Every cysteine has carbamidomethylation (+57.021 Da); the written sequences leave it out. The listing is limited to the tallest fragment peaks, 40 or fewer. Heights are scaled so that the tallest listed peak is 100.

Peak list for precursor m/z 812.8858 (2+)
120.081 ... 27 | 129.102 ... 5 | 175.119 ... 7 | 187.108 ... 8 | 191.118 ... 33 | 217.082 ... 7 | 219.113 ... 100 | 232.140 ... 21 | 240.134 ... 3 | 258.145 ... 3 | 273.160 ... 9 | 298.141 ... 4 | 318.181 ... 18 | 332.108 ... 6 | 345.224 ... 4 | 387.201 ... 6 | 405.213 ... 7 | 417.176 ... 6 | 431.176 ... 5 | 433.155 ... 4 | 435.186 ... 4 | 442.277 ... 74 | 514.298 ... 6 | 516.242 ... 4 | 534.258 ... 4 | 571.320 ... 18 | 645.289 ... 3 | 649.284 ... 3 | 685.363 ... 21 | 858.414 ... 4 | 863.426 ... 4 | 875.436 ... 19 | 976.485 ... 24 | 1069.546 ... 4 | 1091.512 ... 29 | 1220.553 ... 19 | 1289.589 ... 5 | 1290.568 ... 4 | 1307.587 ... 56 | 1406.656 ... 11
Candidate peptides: {"FAVSEDTW(+3.99)NEPLGR": "very likely, 90%"}
Modifications: oxidation to kynurenine on W8
Theoretical neutral mass: 1623.7529 Da
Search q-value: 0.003
Annotation: 219.113 (b2); 442.277 (y4); 1307.587 (y11); 191.118 (a2); 1091.512 (y9); 120.081 (Imm-F); 976.485 (y8); 685.363 (y6); 232.140 (y2); 1220.553 (y10); 875.436 (y7); 318.181 (b3); 571.320 (y5); 1406.656 (y12); 187.108 (int VS); 175.119 (y1); 405.213 (b4); 217.082 (int SE); 387.201 (b4-H2O); 332.108 (int SED); 431.176 (int VSED); 433.155 (int SEDT); 1290.568 (y11-NH3); 516.242 (b5-H2O); 345.224 (y3); 534.258 (b5); 858.414 (y7-NH3); 645.289 (y11-H2O^2); 240.134 (int AVS-H2O); 258.145 (int AVS); 649.284 (b6)

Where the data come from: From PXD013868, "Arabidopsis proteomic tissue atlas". Source species: Arabidopsis thaliana. Recorded for this sample: strain: Columbia-0; genotype: wild type. Proteins were cut into peptides with trypsin. Acquired on Q Exactive HF with HCD.